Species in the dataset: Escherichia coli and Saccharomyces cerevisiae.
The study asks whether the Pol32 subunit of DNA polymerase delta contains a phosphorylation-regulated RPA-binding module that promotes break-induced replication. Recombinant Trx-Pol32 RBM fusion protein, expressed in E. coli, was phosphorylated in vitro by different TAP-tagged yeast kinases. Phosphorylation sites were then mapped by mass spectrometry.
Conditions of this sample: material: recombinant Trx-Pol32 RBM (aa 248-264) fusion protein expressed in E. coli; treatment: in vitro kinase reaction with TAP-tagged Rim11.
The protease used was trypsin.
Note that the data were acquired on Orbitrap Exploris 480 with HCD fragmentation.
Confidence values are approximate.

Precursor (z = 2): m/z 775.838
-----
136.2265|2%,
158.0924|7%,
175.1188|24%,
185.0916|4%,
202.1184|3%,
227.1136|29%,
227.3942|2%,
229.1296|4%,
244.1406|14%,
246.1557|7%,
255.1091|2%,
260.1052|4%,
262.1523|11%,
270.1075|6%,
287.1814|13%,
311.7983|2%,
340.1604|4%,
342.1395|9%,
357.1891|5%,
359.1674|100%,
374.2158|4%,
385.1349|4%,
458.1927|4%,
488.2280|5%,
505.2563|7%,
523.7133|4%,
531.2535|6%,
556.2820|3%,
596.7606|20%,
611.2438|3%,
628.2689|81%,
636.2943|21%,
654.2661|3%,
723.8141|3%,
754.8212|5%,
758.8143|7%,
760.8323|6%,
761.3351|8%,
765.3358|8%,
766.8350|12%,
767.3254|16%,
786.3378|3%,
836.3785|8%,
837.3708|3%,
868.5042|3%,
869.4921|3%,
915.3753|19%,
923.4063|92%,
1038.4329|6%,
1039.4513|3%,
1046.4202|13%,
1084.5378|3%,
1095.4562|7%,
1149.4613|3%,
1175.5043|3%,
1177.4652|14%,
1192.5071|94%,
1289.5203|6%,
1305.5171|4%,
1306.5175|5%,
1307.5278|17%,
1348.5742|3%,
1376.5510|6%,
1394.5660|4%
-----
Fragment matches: 158.0924 = y1-NH3+, 175.1188 = y1+, 227.1136 = b2-NH3+, 229.1296 = y2-NH3+, 244.1406 = b2+, 246.1557 = y2+, 260.1052 = internal MQ, 270.1075 = internal DPG, 342.1395 = b3-NH3+, 357.1891 = y3-NH3+, 359.1674 = b3+, 374.2158 = y3+, 385.1349 = internal DPGD, 458.1927 = b9++, 488.2280 = y4-NH3+, 505.2563 = y4+, 523.7133 = b10++, 596.7606 = y11++, 611.2438 = b6-NH3+, 628.2689 = b6+, 636.2943 = y5+, 654.2661 = y12++, 723.8141 = y13-NH3++, 765.3358 = y6+, 766.8350 = precursor-H2O++, 767.3254 = precursor-NH3++, 786.3378 = b8+, 836.3785 = y7+, 915.3753 = b9+, 923.4063 = y8+, 1038.4329 = y9+, 1046.4202 = b10+, 1095.4562 = y10+, 1149.4613 = a11+, 1177.4652 = b11+, 1192.5071 = y11+, 1289.5203 = y12-H2O+, 1305.5171 = b12+, 1306.5175 = b12+ iso1, 1307.5278 = y12+, 1376.5510 = b13+
Rank 1: SRDPGDSAEMMQAR
ID confidence: 99%
Calculated mass: 1549.6613 Da
Matched intensity: 87%
Bonds covered: 12 of 13
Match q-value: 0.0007
Protein match: 23S rRNA (guanine(745)-N(1))-methyltransferase (rlmA, P36999)
Protein positions: 45-58
Species: Escherichia coli
Observed mass: 1549.661 Da
Order taken from the database: S1-R2